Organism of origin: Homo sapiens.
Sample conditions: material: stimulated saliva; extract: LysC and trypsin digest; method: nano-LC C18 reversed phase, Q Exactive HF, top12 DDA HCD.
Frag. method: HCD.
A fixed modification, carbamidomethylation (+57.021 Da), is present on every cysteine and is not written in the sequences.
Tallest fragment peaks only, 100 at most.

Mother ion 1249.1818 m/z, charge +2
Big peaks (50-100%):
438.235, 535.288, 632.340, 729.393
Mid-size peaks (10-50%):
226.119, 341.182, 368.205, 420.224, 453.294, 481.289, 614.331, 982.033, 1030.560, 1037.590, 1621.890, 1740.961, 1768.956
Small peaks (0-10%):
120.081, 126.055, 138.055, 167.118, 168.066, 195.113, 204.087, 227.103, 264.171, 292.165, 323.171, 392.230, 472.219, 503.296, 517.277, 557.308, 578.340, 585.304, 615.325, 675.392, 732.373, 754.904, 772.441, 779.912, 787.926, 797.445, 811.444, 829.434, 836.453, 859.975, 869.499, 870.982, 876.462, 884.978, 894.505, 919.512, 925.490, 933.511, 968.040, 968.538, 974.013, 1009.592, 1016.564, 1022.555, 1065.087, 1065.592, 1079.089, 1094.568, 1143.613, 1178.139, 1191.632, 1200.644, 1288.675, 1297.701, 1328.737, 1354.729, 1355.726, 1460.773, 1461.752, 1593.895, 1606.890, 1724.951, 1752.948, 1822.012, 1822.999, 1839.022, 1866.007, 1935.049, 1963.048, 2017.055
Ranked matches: {"GPGRIPPPPPAPYGPGIFPPPPPQP": 0.99}
Formula: C122H177N29O28
Calculated mass: 2496.3318 Da
Precursor mass error: +6.9 ppm
Species: Homo sapiens
Order not fixed by the main ion series: G1-R4, P10-A11, P12-Y13, P15-G16, P23-Q24
Peak identities: 120.08 immonium F, 167.12 internal PP-CO, 195.11 internal PP, 226.12 y2-H2O+, 227.10 y2-NH3+, 292.17 internal PPP, 323.17 y3-H2O+, 341.18 y3+, 368.21 b4+, 420.22 y4-H2O+, 438.24 y4+, 453.29 a5+, 472.22 internal PYGPG, 481.29 b5+, 517.28 internal PPPPQ, 535.29 y5+, 557.31 internal PPPPPA, 578.34 b6+, 585.30 internal PYGPGI, 614.33 internal PPPPPQ, 632.34 y6+, 675.39 b7+, 729.39 y7+, 754.90 b16++, 772.44 b8+, 811.44 b17++, 869.50 b9+, 876.46 y8+, 884.98 b18++, 933.51 b19++, 982.03 b20++, 1009.59 a11+, 1030.56 b21++, 1037.59 b11+, 1079.09 b22++, 1143.61 y11+, 1191.63 b24++, 1200.64 y12+, 1297.70 b13+, 1354.73 b14+, 1355.73 b14+ iso1, 1460.77 y14+, 1593.90 a17+, 1621.89 b17+, 1740.96 a18+, 1768.96 b18+, 1866.01 b19+, 1963.05 b20+, 2017.06 y20+